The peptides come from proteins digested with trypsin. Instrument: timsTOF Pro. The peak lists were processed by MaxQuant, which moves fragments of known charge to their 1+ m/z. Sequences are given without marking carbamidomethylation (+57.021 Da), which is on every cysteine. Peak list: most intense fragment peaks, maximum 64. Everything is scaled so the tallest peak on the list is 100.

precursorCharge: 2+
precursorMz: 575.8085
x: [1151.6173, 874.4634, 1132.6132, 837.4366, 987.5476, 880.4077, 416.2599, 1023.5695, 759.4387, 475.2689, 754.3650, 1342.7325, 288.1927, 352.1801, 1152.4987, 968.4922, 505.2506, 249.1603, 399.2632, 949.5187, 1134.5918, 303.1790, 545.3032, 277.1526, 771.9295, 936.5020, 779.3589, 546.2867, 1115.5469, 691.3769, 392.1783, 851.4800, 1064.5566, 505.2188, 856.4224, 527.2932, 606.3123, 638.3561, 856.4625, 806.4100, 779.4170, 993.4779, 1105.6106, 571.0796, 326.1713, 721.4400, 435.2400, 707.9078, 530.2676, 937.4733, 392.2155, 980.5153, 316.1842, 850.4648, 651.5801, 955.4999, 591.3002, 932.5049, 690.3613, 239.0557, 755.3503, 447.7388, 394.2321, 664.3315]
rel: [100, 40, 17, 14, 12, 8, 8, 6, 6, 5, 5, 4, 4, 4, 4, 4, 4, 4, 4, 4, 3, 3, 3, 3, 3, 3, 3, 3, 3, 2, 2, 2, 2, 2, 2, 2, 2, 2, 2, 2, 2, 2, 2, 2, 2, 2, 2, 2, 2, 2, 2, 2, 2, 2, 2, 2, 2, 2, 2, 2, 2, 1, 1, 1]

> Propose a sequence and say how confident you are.
YLDK[hydroxyisobutyryl]ELAGR (high, 90%)

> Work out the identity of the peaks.
303.1790 y_3
416.2599 y_4
545.3032 y_5
759.4387 y_6
874.4634 y_7
987.5476 y_8
277.1526 b_2
392.1783 b_3
606.3123 b_4
527.2932 y_5-H2O
856.4625 y_7-H2O
249.1603 a_2

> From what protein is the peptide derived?
Golgi-associated PDZ and coiled-coil motif-containing protein (Gopc, Q8BH60), residues 210 to 218.

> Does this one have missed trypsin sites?
None.

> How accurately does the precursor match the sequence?
Since the calculated m/z is 575.8088, the error works out to -0.5 ppm.